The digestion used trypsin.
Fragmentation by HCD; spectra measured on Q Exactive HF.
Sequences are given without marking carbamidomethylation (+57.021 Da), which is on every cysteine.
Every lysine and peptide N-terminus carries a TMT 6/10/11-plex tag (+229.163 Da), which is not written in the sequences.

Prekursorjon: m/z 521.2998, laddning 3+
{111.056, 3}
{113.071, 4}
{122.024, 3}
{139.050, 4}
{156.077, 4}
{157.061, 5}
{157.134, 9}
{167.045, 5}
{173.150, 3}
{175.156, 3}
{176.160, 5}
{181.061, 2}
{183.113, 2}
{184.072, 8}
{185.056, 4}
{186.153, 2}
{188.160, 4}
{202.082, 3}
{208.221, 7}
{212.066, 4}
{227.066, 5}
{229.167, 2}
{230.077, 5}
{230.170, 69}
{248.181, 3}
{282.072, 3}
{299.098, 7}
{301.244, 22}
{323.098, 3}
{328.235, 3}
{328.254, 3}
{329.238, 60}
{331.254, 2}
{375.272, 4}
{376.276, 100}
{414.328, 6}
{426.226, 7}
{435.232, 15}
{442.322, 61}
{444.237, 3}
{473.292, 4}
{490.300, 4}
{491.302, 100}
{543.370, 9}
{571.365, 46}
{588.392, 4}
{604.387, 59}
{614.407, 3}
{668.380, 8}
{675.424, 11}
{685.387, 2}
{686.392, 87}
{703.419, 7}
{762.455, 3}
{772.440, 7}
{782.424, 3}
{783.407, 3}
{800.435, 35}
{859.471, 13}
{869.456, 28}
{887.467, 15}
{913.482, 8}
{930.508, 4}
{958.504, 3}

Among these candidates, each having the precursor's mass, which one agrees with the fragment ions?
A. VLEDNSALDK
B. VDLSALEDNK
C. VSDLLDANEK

A fits best. Compare the matched b and y ions: 12 for A, 2 for B and 2 for C.

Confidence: 0.99
Interpreted peaks: int(NS-H2O) at 184.07, int(NS) at 202.08, int(DN) at 230.08, intact tag at 230.17, a1 at 301.24, b1 at 329.24, y1 at 376.28, a2 at 414.33, b2 at 442.32, y2-H2O at 473.29, y2 at 491.30, a3 at 543.37, b3 at 571.37, y3 at 604.39, b4-H2O at 668.38, y4 at 675.42, b4 at 686.39, y5 at 762.46, a5 at 772.44, b5-H2O at 782.42, b5-NH3 at 783.41, b5 at 800.44, y6-NH3 at 859.47, b6-H2O at 869.46, b6 at 887.47, a7 at 930.51, b7 at 958.50